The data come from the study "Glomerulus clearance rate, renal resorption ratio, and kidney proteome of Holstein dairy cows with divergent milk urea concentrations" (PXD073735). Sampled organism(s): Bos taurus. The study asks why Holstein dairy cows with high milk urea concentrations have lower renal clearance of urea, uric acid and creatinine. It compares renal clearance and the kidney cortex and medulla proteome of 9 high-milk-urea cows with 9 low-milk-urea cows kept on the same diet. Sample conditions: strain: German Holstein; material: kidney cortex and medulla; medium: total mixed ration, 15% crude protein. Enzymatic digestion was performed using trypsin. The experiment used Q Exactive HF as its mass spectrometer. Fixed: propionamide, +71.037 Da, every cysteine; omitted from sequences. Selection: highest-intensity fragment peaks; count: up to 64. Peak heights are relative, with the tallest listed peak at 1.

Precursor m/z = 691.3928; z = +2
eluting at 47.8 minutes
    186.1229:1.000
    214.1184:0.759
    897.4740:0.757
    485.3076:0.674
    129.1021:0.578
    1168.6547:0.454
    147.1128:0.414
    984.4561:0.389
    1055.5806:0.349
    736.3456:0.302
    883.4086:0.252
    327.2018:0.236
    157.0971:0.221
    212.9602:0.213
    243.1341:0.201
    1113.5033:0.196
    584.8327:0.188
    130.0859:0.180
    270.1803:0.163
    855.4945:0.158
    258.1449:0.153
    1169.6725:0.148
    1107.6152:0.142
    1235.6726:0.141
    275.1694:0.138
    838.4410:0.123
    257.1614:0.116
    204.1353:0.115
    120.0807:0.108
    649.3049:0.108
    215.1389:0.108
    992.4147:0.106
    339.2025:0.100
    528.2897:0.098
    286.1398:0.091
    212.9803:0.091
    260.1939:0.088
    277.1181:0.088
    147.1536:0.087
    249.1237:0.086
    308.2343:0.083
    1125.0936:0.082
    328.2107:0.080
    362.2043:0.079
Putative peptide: NVLAEVRDPLQK 0.99
Elemental formula: C60H104N18O19
Calculated monoisotopic mass: 1380.7725 Da
Precursor error: -1.1 ppm
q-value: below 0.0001
From protein: Apoptosis-associated speck-like protein containing a CARD (PYCARD, Q8HXK9)
Protein positions: 95-106
Measured neutral mass: 1380.771 Da
Stretches of unproven order: N1-V2, A4-E5, V6-D8, P9-L10
Fragment matches:
147.1128 y1 +K
275.1694 y2 +Q
485.3076 y4 +PL
855.4945 y7 +VRD
1055.5806 y9 +AE
528.2897 y9 2+
1168.6547 y10 +L
584.8327 y10 2+
214.1184 b2 +NV
327.2018 b3 +L
897.4740 b8
1107.6152 b10 +PL
1235.6726 b11 +Q
129.1021 y1-H2O
130.0859 y1-NH3
257.1614 y2-H2O
258.1449 y2-NH3
186.1229 a2
339.2025 int. PLQ
Likely interfering peptide: GVLETFSGTETNK [z=2] - b2 157.0971, b3 270.1803, y3 362.2043, y7 736.3456, y8 883.4086, y9 984.4561, y10 1113.5033